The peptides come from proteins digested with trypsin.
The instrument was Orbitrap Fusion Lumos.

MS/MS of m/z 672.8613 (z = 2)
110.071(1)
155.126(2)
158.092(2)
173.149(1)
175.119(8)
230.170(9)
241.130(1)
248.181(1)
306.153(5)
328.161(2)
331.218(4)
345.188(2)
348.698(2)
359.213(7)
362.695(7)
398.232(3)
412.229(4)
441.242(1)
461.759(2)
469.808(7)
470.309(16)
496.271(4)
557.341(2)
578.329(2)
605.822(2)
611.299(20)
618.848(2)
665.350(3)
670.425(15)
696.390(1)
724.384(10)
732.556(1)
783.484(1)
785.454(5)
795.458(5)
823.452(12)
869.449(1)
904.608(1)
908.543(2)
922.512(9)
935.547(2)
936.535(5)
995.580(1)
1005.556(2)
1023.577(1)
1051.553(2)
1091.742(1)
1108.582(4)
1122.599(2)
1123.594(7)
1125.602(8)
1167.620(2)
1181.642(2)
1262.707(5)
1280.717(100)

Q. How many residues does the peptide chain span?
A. Its length is 9 residues.

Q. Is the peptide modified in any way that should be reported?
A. Yes. Reportable: a TMT 6/10/11-plex tag on the N-terminus and oxidation on M8.

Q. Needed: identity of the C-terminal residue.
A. The residue is arginine (R).

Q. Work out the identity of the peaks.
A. 175.119 y1 +R, 359.213 b1 +[TMT6plex]-E, 496.271 b2 +H, 611.299 b3 +D, 724.384 b4 +L, 362.695 b4++, 823.452 b5 +V, 412.229 b5++, 936.535 b6 +L, 158.092 y1-NH3, 345.188 y3-CH4SO, 557.341 y5-CH4SO, 670.425 y6-CH4SO, 785.454 y7-CH4SO, 922.512 y8-CH4SO, 1005.556 b7-H2O, 331.218 a1, 696.390 a4, 795.458 a5, 908.543 a6, 110.071 immonium H, 230.170 intact tag

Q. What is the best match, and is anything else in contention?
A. [TMT6plex]-EHDLVLSM[Oxidation]R
Match confidence: firm, 99%

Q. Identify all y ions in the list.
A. y1.

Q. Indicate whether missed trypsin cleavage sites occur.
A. No.